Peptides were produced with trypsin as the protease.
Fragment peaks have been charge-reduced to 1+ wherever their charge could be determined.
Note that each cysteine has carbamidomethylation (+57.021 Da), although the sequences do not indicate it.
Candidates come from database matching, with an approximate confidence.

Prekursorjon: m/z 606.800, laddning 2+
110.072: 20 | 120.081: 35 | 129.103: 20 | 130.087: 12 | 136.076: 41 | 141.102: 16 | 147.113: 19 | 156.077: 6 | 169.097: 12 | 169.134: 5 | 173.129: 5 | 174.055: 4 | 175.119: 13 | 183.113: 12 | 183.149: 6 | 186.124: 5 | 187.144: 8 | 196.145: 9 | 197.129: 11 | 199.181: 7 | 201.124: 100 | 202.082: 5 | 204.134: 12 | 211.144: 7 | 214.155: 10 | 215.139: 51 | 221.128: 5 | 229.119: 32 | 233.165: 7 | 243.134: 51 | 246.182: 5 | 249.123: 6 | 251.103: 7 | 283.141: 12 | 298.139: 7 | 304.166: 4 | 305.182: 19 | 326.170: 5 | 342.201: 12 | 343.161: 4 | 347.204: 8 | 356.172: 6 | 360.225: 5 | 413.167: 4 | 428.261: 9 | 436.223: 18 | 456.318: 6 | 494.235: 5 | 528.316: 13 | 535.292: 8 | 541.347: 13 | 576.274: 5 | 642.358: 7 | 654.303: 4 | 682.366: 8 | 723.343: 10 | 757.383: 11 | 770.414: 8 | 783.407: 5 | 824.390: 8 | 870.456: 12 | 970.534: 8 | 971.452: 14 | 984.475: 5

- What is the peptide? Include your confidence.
  DLNSTFVMTGK
Certainty: firm
Also possible: none in contention

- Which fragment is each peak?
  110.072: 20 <n/a> | 120.081: 35 <imm F> | 129.103: 20 <y1-H2O> | 130.087: 12 <y1-NH3> | 136.076: 41 <n/a> | 141.102: 16 <n/a> | 147.113: 19 <y1> | 156.077: 6 <n/a> | 169.097: 12 <n/a> | 169.134: 5 <n/a> | 173.129: 5 <n/a> | 174.055: 4 <n/a> | 175.119: 13 <n/a> | 183.113: 12 <n/a> | 183.149: 6 <n/a> | 186.124: 5 <y2-H2O> | 187.144: 8 <n/a> | 196.145: 9 <n/a> | 197.129: 11 <n/a> | 199.181: 7 <n/a> | 201.124: 100 <a2> | 202.082: 5 <n/a> | 204.134: 12 <y2> | 211.144: 7 <n/a> | 214.155: 10 <n/a> | 215.139: 51 <n/a> | 221.128: 5 <n/a> | 229.119: 32 <b2> | 233.165: 7 <n/a> | 243.134: 51 <n/a> | 246.182: 5 <n/a> | 249.123: 6 <n/a> | 251.103: 7 <n/a> | 283.141: 12 <n/a> | 298.139: 7 <n/a> | 304.166: 4 <n/a> | 305.182: 19 <y3> | 326.170: 5 <n/a> | 342.201: 12 <n/a> | 343.161: 4 <b3> | 347.204: 8 <n/a> | 356.172: 6 <n/a> | 360.225: 5 <n/a> | 413.167: 4 <b4-NH3> | 428.261: 9 <n/a> | 436.223: 18 <y4> | 456.318: 6 <n/a> | 494.235: 5 <n/a> | 528.316: 13 <n/a> | 535.292: 8 <y5> | 541.347: 13 <n/a> | 576.274: 5 <n/a> | 642.358: 7 <n/a> | 654.303: 4 <n/a> | 682.366: 8 <y6> | 723.343: 10 <n/a> | 757.383: 11 <n/a> | 770.414: 8 <n/a> | 783.407: 5 <y7> | 824.390: 8 <n/a> | 870.456: 12 <n/a> | 970.534: 8 <n/a> | 971.452: 14 <n/a> | 984.475: 5 <y9>

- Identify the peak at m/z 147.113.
  m/z 147.113 is due to y1, that is, the last residue (K), charge 1+.

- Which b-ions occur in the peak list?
  b2 and b3.

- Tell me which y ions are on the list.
  y1, y2, y3, y4, y5, y6, y7 and y9.

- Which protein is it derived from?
  SFRICE_007935 (SFRICE_007935, A0A2H1V6N9, Spodoptera frugiperda), residues 745 to 755; number of other genes with the same peptide: 1.